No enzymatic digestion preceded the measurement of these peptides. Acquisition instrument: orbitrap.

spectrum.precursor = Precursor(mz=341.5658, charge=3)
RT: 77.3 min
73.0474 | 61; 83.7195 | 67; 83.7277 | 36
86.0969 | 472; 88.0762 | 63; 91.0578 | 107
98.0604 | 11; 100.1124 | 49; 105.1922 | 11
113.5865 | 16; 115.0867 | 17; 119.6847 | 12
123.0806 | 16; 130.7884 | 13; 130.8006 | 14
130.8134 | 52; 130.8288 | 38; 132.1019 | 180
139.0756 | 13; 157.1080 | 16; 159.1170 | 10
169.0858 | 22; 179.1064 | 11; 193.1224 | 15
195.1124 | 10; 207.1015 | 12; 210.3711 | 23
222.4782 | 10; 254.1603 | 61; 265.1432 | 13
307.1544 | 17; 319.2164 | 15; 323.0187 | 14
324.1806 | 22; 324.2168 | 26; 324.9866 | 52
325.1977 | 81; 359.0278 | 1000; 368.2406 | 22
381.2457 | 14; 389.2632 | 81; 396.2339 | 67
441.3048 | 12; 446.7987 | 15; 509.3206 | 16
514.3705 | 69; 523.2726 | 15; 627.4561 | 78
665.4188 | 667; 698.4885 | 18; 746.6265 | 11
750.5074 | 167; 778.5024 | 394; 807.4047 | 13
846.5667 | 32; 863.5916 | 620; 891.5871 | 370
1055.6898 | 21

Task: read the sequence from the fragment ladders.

A neutral mass of 1021.676 Da follows from the precursor at m/z 341.5658 with charge 3+.

y series (read from the C-terminus; start 19.018, water plus a proton):
y1 132.1019: +113.0841 = L/I
y 514.3705: +382.2686 = a gap, left open
y 627.4561: +113.0856 = L/I
y 698.4885: +71.0324 = A
Going from the last y ion to the whole peptide (MH+): 324.19 = a gap, left open

b ions, from the N-terminus, starting at a proton (1.007):
b2 254.1603: +253.1530 = perhaps P + R (order unknown)
b3 325.1977: +71.0374 = A
b4 396.2339: +71.0362 = A
b5 509.3206: +113.0867 = L/I
b6 665.4188: +156.0982 = R
b7 778.5024: +113.0836 = L/I
b8 891.5871: +113.0847 = L/I
From the last b ion to the whole peptide (MH+ - H2O): 113.09 = L/I

Reading, N- to C-terminus: [253.1530]AALRLLL (unresolved stretches are given as masses). Read L as L or I.

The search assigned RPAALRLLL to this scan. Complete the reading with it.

253.1530: RP, 253.154 by calculation
Peptide mass: 1021.676 Da (calculated).

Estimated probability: 99%
Ions assigned: 665.42 -> b6, 863.59 -> a8, 86.10 -> L/I immonium, 778.50 -> b7, 891.59 -> b8, 132.10 -> y1, 750.51 -> a7, 325.20 -> b3, 627.46 -> y5, 514.37 -> y4, 396.23 -> b4, 254.16 -> b2, 368.24 -> a4, 698.49 -> y6, 509.32 -> b5, 381.25 -> b7-NH3(2+)